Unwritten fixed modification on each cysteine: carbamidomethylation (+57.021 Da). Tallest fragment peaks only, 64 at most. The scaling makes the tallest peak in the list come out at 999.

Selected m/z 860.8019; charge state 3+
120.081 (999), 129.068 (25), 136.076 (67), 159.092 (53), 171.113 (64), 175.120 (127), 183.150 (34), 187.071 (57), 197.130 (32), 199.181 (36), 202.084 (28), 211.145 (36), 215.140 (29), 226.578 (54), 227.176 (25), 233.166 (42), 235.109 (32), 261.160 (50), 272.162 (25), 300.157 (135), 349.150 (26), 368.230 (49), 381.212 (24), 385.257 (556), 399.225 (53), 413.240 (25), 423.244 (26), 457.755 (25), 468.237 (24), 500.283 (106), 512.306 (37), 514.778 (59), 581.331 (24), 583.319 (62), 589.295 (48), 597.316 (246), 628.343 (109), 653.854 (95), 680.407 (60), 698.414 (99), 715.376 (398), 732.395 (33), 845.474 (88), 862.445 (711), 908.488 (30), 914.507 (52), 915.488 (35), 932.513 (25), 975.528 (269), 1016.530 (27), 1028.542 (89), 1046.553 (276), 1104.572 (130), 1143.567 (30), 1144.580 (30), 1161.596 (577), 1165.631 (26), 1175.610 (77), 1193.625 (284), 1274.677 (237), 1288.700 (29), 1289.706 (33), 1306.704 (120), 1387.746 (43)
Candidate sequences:
* LPSTLSVFSNFLLGEIFSQDPLR | 0.99
Modifications: none
Chemical formula: C120H186N28O35
Precursor error: +7.9 ppm
Cleavages seen: 18 of 22
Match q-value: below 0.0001
Precursor neutral mass: 2579.384 Da
Order not shown by the fragments: L1-P2, S3-T4, S6-V7, P21-L22
Assignments:
175.120,y(1)
385.257,y(3)
500.283,y(4)
628.343,y(5)
715.376,y(6)
862.445,y(7)
975.528,y(8)
1104.572,y(9)
1161.596,y(10)
1274.677,y(11)
211.145,b(2)
399.225,b(4)
512.306,b(5)
698.414,b(7)
845.474,b(8)
932.513,b(9)
1046.553,b(10)
1193.625,b(11)
1306.704,b(12)
368.230,y(3)-NH3
381.212,b(4)-H2O
581.331,b(6)-H2O
914.507,b(9)-H2O
1028.542,b(10)-H2O
1175.610,b(11)-H2O
1288.700,b(12)-H2O
183.150,a(2)
1165.631,a(11)
171.113,internal-LG
187.071,internal-GE
197.130,internal-TL-H2O
199.181,internal-LL-CO
202.084,internal-SN
215.140,internal-TL
227.176,internal-LL
233.166,internal-FL-CO
235.109,internal-FS
261.160,internal-FL
300.157,internal-LGE
349.150,internal-FSN
413.240,internal-LLGE
120.081,imm(F)
1289.706,b(12)-H2O iso1

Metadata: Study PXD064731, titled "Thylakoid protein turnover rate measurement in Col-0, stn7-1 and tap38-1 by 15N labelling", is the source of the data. The sample was prepared from Arabidopsis thaliana. The sample: strain: Col-0; genotype: wild type; treatment: 15N metabolic labelling. The enzyme used for digestion was trypsin. Measured on Orbitrap Exploris 240 (HCD).